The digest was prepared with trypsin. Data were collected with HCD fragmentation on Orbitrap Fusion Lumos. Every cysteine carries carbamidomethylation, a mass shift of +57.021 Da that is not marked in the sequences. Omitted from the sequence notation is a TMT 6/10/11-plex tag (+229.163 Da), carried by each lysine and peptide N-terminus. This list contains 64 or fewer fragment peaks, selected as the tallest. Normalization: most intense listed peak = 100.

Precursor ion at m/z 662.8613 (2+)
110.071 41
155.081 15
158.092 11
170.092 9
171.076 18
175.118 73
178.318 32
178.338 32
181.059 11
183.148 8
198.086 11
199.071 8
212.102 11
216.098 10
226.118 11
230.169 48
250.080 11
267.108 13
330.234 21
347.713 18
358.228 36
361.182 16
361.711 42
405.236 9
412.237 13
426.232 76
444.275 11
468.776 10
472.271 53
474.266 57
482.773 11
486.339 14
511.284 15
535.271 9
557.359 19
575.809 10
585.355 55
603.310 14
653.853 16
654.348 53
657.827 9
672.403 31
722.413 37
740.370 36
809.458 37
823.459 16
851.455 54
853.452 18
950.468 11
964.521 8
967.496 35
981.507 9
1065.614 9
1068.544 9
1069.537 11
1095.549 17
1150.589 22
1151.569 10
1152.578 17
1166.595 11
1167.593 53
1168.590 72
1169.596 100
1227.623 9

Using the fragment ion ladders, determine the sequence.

The precursor's neutral mass is 1323.708 Da, given m/z 662.8613 and charge 2+.

The y series is read from the C-terminus and starts from water plus a proton (19.018):
y1 175.118: +156.100 = R
y ion 361.182: +186.064 = perhaps W, or A + D, or E + G (order unknown)
y ion 474.266: +113.084 = L/I
y ion 603.310: +129.044 = E
y ion 740.370: +137.060 = H
y ion 853.452: +113.082 = L/I
y ion 967.496: +114.044 = N
Going from the last y ion to the whole peptide (MH+): 357.22 = Q with the terminal +229.16

b ions read from the N-terminal end; the starting point is a proton (1.007):
b1 358.228: +357.221 = Q with the terminal +229.16
b2 472.271: +114.043 = N
b3 585.355: +113.084 = L/I
b4 722.413: +137.058 = H
b5 851.455: +129.042 = E

Together the steps give QNLHEL<gap 186.064>R, with each open stretch written as its mass. Any L could be I.

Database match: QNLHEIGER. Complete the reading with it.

186.064: GE, 186.064 by calculation
Peptide mass: 1323.710 Da (calculated).

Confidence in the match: 0.99
Interpreted peaks:
| m/z | ion |
|---|---|
| 175.118 | y1 |
| 361.182 | y3 |
| 474.266 | y4 |
| 603.310 | y5 |
| 740.370 | y6 |
| 853.452 | y7 |
| 967.496 | y8 |
| 358.228 | b1 |
| 472.271 | b2 |
| 585.355 | b3 |
| 722.413 | b4 |
| 361.711 | b4 2+ |
| 851.455 | b5 |
| 426.232 | b5 2+ |
| 482.773 | b6 2+ |
| 511.284 | b7 2+ |
| 575.809 | b8 2+ |
| 158.092 | y1-NH3 |
| 950.468 | y8-NH3 |
| 330.234 | a1 |
| 444.275 | a2 |
| 557.359 | a3 |
| 823.459 | a5 |
| 653.853 | parent-H2O 2+ |
| 654.348 | parent-NH3 2+ |
| 267.108 | int. HE |
| 110.071 | H immonium |
| 230.169 | tag ion |